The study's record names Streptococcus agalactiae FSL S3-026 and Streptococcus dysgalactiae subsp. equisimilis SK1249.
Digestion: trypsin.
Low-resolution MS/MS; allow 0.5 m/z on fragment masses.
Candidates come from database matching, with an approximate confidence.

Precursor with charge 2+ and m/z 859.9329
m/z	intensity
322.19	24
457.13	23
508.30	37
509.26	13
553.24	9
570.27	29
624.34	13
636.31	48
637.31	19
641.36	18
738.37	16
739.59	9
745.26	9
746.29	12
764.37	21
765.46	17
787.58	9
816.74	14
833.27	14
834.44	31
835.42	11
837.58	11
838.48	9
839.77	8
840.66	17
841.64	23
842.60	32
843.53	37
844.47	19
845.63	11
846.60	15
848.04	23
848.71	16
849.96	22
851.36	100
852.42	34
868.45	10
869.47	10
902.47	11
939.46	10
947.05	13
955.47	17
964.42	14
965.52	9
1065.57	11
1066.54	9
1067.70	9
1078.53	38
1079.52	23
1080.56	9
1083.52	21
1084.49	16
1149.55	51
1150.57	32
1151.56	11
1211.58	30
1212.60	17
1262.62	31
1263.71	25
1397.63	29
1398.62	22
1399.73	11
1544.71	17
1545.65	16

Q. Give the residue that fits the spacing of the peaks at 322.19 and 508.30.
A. A residue mass of 186.08, that of tryptophan (W), matches the observed gap of 186.11.

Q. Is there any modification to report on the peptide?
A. No modification to report.

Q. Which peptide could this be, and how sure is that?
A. DNQVIANISQQWFR (99%)

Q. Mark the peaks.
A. 322.19 y2; 457.13 b4; 508.30 y3; 509.26 y3 isotope; 553.24 b5-NH3; 570.27 b5; 624.34 b6-NH3; 636.31 y4; 637.31 y4 isotope; 641.36 b6; 738.37 b7-NH3; 746.29 y5-H2O; 764.37 y5; 851.36 y6; 852.42 y6 isotope; 868.45 b8; 955.47 b9; 964.42 y7; 965.52 y7 isotope; 1065.57 b10-H2O; 1078.53 y8; 1079.52 y8 isotope; 1083.52 b10; 1084.49 b10 isotope; 1149.55 y9; 1150.57 y9 isotope; 1211.58 b11; 1212.60 b11 isotope; 1262.62 y10; 1263.71 y10 isotope; 1397.63 b12; 1398.62 b12 isotope; 1544.71 b13; 1545.65 b13 isotope

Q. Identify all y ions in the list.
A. y2, y3, y4, y5, y6, y7, y8, y9 and y10.